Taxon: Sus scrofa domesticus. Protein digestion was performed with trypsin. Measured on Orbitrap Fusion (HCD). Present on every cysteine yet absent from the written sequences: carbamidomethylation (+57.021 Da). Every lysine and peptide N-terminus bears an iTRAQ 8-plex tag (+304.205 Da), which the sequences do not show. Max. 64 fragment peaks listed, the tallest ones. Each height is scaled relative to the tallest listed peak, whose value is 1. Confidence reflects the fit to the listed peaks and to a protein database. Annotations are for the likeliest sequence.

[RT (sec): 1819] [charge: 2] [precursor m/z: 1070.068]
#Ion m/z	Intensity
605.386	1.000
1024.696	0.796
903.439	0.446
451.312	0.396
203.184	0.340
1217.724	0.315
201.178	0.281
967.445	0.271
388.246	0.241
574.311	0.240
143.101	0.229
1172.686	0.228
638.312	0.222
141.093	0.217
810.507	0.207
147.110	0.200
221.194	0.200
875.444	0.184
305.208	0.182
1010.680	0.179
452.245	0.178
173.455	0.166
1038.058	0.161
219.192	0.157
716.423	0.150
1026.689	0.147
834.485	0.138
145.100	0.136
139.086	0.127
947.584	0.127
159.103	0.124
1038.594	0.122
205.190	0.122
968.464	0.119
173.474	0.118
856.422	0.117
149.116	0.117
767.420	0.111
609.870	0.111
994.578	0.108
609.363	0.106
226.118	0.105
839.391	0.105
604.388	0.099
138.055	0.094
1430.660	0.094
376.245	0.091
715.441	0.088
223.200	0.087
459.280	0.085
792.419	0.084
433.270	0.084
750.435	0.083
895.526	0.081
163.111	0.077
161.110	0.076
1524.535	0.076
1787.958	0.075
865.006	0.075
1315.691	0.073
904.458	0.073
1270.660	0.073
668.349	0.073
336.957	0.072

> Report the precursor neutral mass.
Using (m/z − 1.00728) × 2, the mass is 2138.121 Da.

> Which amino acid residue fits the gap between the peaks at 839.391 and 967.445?
Gap of 128.054 observed, consistent with residue mass 128.059 for glutamine (Q).

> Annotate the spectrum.
y1 +K at 451.312, y3 +PG at 605.386, y5 +TQ at 834.485, y6 +L at 947.584, y8 +PQ at 1172.686, b1 +M[Oxidation] at 452.245, b3 +AD at 638.312, b6 +SGG at 839.391, b7 +Q at 967.445, y4-H2O at 715.441, y4-NH3 at 716.423, b3-CH4SO at 574.311, b7-CH4SO at 903.439, precursor-CH4SO++ at 1038.058

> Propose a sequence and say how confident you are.
M[Oxidation]ADSGGQPQLTQPGK (confidence 99%)

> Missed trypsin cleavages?
No site was missed.

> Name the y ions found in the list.
y1, y3, y5, y6 and y8.

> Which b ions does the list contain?
b1, b3, b6 and b7.

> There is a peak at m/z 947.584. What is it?
m/z 947.584 is due to y6, that is, the last 6 residues (LTQPGK), charge 1+.